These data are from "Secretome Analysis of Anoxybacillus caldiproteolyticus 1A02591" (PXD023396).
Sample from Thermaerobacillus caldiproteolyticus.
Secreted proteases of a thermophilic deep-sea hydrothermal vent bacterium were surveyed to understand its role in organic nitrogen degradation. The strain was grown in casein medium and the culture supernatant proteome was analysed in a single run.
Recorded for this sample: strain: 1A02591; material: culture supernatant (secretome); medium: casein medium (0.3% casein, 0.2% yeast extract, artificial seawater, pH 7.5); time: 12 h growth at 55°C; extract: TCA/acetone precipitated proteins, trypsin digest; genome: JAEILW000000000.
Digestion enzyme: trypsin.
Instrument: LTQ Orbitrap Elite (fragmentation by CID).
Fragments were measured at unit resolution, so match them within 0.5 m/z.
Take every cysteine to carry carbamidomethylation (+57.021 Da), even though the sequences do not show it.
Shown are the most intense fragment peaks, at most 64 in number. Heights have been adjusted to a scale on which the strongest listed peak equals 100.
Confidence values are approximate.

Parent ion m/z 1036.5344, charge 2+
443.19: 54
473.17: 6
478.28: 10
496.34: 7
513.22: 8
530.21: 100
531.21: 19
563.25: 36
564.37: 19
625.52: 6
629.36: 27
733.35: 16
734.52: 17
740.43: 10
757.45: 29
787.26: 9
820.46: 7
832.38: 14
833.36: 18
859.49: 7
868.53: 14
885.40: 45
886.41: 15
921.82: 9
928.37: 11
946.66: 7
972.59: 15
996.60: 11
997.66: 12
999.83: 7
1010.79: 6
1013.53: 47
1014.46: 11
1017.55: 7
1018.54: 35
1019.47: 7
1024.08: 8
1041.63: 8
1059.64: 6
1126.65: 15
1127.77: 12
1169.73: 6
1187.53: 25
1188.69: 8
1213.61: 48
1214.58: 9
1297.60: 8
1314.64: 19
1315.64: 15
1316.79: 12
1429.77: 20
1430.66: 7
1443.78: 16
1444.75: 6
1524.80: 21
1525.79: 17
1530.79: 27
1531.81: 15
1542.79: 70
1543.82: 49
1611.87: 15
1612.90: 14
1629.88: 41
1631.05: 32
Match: VLDTLTDTSLQQQVSPNGR
Match probability: 99%
Elemental formula: C86H146N26O33
Calculated mass: 2071.0546 Da
Mass error: -0.2 ppm
Matched intensity: 73%
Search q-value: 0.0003
Protein: Putative damage-inducible protein DinB (HNR31_002236, A0A7V9Z7G4)
Residues: 22-40
Species: Thermaerobacillus caldiproteolyticus
Order not fixed by the main ion series: V1-L5, P16-R19
Peaks accounted for:
443.19: 54 (y4)
473.17: 6 (?)
478.28: 10 (?)
496.34: 7 (?)
513.22: 8 (y5-NH3)
530.21: 100 (y5)
531.21: 19 (y5 iso1)
563.25: 36 (?)
564.37: 19 (?)
625.52: 6 (b6-H2O)
629.36: 27 (y6)
733.35: 16 (?)
734.52: 17 (?)
740.43: 10 (b7-H2O)
757.45: 29 (y7)
787.26: 9 (?)
820.46: 7 (?)
832.38: 14 (?)
833.36: 18 (?)
859.49: 7 (b8)
868.53: 14 (?)
885.40: 45 (y8)
886.41: 15 (y8 iso1)
921.82: 9 (?)
928.37: 11 (b9-H2O)
946.66: 7 (b9)
972.59: 15 (?)
996.60: 11 (?)
997.66: 12 (?)
999.83: 7 (?)
1010.79: 6 (?)
1013.53: 47 (y9)
1014.46: 11 (y9 iso1)
1017.55: 7 (?)
1018.54: 35 (?)
1019.47: 7 (?)
1024.08: 8 (?)
1041.63: 8 (b10-H2O)
1059.64: 6 (b10)
1126.65: 15 (y10)
1127.77: 12 (y10 iso1)
1169.73: 6 (b11-H2O)
1187.53: 25 (b11)
1188.69: 8 (b11 iso1)
1213.61: 48 (y11)
1214.58: 9 (y11 iso1)
1297.60: 8 (y12-NH3 or b12-H2O)
1314.64: 19 (y12)
1315.64: 15 (?)
1316.79: 12 (?)
1429.77: 20 (y13)
1430.66: 7 (y13 iso1)
1443.78: 16 (b13)
1444.75: 6 (b13 iso1)
1524.80: 21 (b14-H2O)
1525.79: 17 (?)
1530.79: 27 (y14)
1531.81: 15 (y14 iso1)
1542.79: 70 (b14)
1543.82: 49 (b14 iso1)
1611.87: 15 (b15-H2O)
1612.90: 14 (b15-H2O iso1)
1629.88: 41 (b15)
1631.05: 32 (b15 iso1)